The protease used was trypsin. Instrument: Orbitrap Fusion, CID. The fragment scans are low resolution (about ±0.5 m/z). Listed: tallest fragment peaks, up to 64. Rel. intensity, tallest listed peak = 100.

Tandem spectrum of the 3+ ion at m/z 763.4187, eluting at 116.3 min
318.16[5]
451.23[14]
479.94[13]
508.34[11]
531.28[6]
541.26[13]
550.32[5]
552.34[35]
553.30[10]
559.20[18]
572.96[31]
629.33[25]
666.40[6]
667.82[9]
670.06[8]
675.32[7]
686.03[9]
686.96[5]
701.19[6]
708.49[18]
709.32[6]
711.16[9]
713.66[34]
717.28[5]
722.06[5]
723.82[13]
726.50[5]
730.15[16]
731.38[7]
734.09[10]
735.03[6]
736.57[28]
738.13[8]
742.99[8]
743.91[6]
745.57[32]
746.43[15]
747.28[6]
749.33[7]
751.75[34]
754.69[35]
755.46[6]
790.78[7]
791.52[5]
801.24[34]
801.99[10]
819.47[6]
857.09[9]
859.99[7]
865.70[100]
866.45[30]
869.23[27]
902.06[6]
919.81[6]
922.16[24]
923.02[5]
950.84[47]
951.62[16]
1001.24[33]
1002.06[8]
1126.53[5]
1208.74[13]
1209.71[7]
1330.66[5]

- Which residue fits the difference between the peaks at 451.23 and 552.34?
  Observed difference: 101.11. Matching residue: threonine (T). Residue mass: 101.05.

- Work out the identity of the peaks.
  451.23: y1 | 552.34: y2 | 708.49: y4 | 479.94: y6 2+ | 508.34: y7 2+ | 629.33: y9 2+ | 686.03: y10 2+ | 736.57: y11 2+ | 801.24: y12 2+ | 865.70: y13 2+ | 922.16: y14 2+ | 950.84: y15 2+ | 1001.24: y16 2+ | 667.82: y16 3+ | 559.20: b6 | 572.96: b11 2+ | 1330.66: b13 | 790.78: b15 2+ | 819.47: b16 2+ | 869.23: b17 2+ | 541.26: b6-H2O | 859.99: b17-H2O 2+ | 531.28: a6 | 553.30: y2 M+1 | 709.32: y4 M+1

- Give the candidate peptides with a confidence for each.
    TGETGIEETILEGHLGVTK[+304.2071] (99%)

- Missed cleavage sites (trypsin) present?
  It has none.